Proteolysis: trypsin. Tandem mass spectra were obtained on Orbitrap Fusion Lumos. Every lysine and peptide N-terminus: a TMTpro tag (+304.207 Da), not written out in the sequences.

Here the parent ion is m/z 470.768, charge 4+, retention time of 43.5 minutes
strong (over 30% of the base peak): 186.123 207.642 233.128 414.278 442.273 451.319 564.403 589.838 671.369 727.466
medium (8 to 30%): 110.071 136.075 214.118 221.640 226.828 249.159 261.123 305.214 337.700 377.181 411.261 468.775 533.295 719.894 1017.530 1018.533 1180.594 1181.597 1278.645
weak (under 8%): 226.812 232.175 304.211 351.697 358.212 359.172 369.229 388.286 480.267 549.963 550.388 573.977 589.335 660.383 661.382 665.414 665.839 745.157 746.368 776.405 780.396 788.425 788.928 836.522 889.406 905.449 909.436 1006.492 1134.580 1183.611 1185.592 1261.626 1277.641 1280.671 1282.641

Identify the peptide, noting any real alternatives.
HPYLEDRDVK, probability 99%

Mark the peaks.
{"b(1)": 442.273, "y(8)^2": 671.369, "y(1)": 451.319, "y(7)^2": 589.838, "a(1)": 414.278, "internal PY-CO": 233.128, "tag ion": 305.214, "y(6)^2": 533.295, "y(9)^2": 719.894, "y(5)^2": 468.775, "immonium Y": 136.075, "y(4)^2": 411.261, "internal PY": 261.123, "immonium H": 110.071, "b(1)^2": 221.640, "y(9)^3": 480.267, "y(2)": 550.388, "b(8)^2": 665.839, "y(3)": 665.414, "b(3)^2": 351.697}